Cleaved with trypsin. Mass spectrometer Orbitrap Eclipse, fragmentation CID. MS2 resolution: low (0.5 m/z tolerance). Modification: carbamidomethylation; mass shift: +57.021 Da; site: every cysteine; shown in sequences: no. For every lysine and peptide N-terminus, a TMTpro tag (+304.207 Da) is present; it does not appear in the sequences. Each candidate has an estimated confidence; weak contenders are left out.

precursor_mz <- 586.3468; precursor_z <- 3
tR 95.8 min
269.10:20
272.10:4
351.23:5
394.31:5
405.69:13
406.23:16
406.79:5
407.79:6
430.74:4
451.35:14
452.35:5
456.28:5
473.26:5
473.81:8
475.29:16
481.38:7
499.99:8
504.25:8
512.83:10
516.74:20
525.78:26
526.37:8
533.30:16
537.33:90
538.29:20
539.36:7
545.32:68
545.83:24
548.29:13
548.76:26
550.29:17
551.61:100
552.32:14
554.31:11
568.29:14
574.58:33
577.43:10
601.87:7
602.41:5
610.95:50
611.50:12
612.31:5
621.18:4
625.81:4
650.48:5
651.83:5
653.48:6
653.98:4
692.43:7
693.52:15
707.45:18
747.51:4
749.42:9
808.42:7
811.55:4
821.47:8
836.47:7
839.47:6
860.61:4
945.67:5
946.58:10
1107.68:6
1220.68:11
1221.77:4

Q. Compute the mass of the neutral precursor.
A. 1756.019 Da, found by subtracting 1.00728 from the m/z and multiplying the difference by 3.

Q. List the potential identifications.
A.
- LGVFDLTGLPPAPR (very high, 99%)

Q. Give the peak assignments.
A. 537.33 is y5, 545.32 is b8-H2O 2+, 610.95 is b9 2+, 574.58 is b3, 525.78 is b7 2+, 516.74 is b7-H2O 2+, 538.29 is y5 isotope, 269.10 is y5 2+, 707.45 is y7, 475.29 is b2, 693.52 is a4, 1220.68 is b9, 554.31 is b8 2+, 601.87 is b9-H2O 2+, 836.47 is b5, 808.42 is y8, 1107.68 is b8, 272.10 is y2, 1221.77 is b9 isotope

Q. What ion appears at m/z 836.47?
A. You are looking at b5 at m/z 836.47, which corresponds to the first 5 residues (LGVFD), charge 1+.

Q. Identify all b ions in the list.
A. b2, b3, b5, b7, b8 and b9.